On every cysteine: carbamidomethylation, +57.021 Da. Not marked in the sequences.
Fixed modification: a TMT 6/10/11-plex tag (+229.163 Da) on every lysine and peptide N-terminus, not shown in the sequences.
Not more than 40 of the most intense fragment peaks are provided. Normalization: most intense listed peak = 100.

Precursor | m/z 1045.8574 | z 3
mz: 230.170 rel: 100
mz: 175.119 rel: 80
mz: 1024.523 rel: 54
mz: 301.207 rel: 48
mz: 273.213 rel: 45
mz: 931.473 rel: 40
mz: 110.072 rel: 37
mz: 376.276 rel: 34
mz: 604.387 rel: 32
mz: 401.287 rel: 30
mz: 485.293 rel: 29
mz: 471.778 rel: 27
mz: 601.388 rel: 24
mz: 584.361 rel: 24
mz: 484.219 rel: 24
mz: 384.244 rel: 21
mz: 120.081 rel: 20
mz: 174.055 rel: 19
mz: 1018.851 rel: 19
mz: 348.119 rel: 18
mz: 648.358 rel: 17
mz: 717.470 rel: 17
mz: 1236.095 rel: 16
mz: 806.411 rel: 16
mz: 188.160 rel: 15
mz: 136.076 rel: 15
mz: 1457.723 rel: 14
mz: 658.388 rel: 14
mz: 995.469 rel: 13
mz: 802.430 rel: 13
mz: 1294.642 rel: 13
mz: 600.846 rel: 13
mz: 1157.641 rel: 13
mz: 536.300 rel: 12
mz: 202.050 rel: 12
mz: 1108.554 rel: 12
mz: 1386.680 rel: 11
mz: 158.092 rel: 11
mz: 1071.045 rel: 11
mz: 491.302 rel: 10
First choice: AM[+15.9949]TVW[+31.9898]ELISSEYFTEEQRQELLR [40%]; else none of these [60%]
Observed mass: 3134.550 Da
Fragment assignments: immonium F 120.081 | immonium Y 136.076 | y1-NH3 158.092 | y1 175.119 | intact tag 230.170 | a1 273.213 | b1 301.207 | b2-CH4SO 384.244 | y3 401.287 | y7 2+ 471.778 | b3-CH4SO 485.293 | y8 2+ 536.300 | b4-CH4SO 584.361 | b4 648.358 | y5 658.388 | b5-CH4SO 802.430 | y12 2+ 806.411 | b6-CH4SO 931.473 | b6 995.469 | p-CH4SO 3+ 1024.523 | y17 2+ 1071.045 | b7 1108.554 | b8-CH4SO 1157.641 | y19-NH3 2+ 1236.095

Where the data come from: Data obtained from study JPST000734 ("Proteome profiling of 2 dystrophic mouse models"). The analysed material came from Mus musculus. The sample: strain: C57BL/6 background; material: tibialis anterior muscle; health: mixed: healthy and Duchenne muscular dystrophy models; time: 80 weeks of age; multiplexed genotypes: wild type, mdx, mdx52 (3 mice each); fraction: IEF fraction 37. The digest was prepared with trypsin. Instrument: Q Exactive, HCD.